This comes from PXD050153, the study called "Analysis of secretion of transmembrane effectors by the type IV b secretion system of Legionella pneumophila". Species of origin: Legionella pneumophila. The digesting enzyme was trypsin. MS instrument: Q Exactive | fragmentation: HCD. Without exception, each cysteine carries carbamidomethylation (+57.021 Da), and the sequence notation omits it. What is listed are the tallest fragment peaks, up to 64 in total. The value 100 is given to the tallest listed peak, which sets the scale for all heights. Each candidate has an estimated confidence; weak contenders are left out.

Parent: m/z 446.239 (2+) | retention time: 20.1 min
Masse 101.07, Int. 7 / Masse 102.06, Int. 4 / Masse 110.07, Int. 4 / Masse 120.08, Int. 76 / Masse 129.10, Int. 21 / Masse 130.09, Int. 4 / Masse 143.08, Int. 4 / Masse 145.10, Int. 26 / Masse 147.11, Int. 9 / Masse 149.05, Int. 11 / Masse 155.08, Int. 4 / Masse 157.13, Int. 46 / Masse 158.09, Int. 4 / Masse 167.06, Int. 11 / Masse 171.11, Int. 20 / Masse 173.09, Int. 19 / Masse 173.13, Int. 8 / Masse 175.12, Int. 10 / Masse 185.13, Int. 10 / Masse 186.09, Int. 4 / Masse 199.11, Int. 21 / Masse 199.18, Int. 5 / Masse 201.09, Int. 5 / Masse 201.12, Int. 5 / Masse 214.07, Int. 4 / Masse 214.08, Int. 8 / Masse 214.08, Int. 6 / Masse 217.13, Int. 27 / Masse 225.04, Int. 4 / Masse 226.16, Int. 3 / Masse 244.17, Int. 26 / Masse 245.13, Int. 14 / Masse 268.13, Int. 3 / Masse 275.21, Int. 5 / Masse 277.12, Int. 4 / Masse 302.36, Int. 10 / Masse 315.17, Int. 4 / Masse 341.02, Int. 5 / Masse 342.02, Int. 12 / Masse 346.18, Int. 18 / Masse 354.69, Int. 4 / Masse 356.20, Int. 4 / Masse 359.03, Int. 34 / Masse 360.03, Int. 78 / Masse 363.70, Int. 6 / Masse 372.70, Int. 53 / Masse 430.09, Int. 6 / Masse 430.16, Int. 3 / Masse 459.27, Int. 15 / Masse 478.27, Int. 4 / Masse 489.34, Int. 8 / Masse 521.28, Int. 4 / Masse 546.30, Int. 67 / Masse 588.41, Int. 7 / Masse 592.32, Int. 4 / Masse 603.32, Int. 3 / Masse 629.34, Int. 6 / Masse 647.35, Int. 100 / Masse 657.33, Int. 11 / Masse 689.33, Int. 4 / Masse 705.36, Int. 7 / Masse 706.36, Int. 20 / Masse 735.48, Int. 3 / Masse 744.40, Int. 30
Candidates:
1. FPTSLGNR (confidence 99%)
Mods: none; Formula: C39H62N12O12; Cleavages seen: 5 of 7; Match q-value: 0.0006; Protein match: Thiol:disulfide interchange protein DsbD (dsbD_2, A0A378K5L8); Taxon: Legionella pneumophila; Stretches of unproven order: T3-S4, G6-N7
Fragment ions: y1 175.12, y3 346.18, y4 459.27, y6 647.35, y7 744.40, y7 2+ 372.70, b2 245.13, y1-NH3 158.09, y6-H2O 629.34, y6-H2O 2+ 315.17, y7-H2O 2+ 363.70, a2 217.13, int(LG) 171.11, int(SL-CO) 173.13, int(PT) 199.11, int(SL) 201.12, imm(F) 120.08